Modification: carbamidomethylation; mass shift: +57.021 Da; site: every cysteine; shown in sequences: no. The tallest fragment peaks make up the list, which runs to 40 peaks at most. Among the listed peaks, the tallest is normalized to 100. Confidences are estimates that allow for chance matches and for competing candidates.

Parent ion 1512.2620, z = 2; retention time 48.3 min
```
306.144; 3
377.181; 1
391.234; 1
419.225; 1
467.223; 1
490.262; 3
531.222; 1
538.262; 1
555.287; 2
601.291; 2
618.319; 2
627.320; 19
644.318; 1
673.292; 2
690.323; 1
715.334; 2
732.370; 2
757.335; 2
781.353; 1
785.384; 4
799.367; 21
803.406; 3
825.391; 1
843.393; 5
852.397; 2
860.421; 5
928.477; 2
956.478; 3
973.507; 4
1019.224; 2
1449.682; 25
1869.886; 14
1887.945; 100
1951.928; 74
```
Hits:
- YAAIAQNAGLVPIVEPEILM(ox)DGDHSIDR	0.90
Chemical formula: C132H211N35O44S; Monoisotopic mass: 3022.5070 Da; Bond coverage: 11 of 27; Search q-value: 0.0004; Source protein: Fructose-bisphosphate aldolase (PPAR00522_LOCUS4779, A0A7S0USX9); Protein positions: 33-60; Measured neutral mass: 3022.509 Da
Marked peaks:
306.144 → b3
391.234 → a4
419.225 → b4
490.262 → b5
601.291 → b6-17
618.319 → b6
627.320 → y5
715.334 → b7-17
732.370 → b7
781.353 → y7-18
785.384 → b8-18
799.367 → y7
803.406 → b8
843.393 → b9-17
860.421 → b9
956.478 → b10-17
973.507 → b10
1887.945 → y17-64
1951.928 → y17

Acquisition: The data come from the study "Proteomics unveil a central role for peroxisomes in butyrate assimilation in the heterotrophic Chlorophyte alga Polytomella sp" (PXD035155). Taxon: Polytomella sp. SAG 198.80. The sample: strain: SAG 198.80; material: cells; medium: HAP medium with acetate (1 gC/L); time: exponential growth phase. Digestion enzyme: trypsin. The data come from Q Exactive HF.